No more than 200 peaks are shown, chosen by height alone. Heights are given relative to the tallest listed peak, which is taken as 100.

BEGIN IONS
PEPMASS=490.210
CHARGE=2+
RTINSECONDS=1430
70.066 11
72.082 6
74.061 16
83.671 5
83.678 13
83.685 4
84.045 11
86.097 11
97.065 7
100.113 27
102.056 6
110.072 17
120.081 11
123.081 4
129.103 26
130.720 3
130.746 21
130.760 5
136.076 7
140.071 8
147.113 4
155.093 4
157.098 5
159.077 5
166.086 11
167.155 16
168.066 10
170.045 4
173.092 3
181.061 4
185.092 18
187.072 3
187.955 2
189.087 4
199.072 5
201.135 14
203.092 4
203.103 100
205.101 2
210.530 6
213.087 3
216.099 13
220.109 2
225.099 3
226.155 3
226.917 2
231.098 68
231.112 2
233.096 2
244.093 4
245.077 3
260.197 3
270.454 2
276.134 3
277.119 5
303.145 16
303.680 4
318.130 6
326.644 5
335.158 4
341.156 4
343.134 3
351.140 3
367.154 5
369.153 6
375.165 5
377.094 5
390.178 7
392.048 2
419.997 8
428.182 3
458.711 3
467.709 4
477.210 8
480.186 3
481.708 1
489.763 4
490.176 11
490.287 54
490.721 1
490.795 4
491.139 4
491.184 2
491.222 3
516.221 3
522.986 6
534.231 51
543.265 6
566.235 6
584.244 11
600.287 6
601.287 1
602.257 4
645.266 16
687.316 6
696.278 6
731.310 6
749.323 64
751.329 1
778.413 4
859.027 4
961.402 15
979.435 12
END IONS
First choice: TESQGSSHF (confident, 99%)
Chemical formula: C40H58N12O17; Backbone bonds with an ion: 7 of 8; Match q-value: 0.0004; Protein: Microfibril-associated glycoprotein 3 (MFAP3, P55082); Protein's organism: Homo sapiens; Order not fixed by the main ion series: T1-E2
Marked peaks: 166.09 (y1), 303.15 (y2), 390.18 (y3), 477.21 (y4), 534.23 (y5), 749.32 (y7), 375.17 (y7^2), 231.10 (b2), 318.13 (b3), 516.22 (y5-H2O), 645.27 (y6-NH3), 731.31 (y7-H2O), 213.09 (b2-H2O), 428.18 (b4-H2O), 74.06 (a1), 203.10 (a2), 216.10 (int(SQ)), 225.10 (int(SH)), 369.15 (int(GSSH)), 84.05 (imm(E-H2O)), 102.06 (imm(E)), 110.07 (imm(H)), 120.08 (imm(F))

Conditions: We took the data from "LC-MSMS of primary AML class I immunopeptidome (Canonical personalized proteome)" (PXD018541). Derived from Homo sapiens. Sample preparation did not include digestion with a protease. Instrument: Q Exactive HF.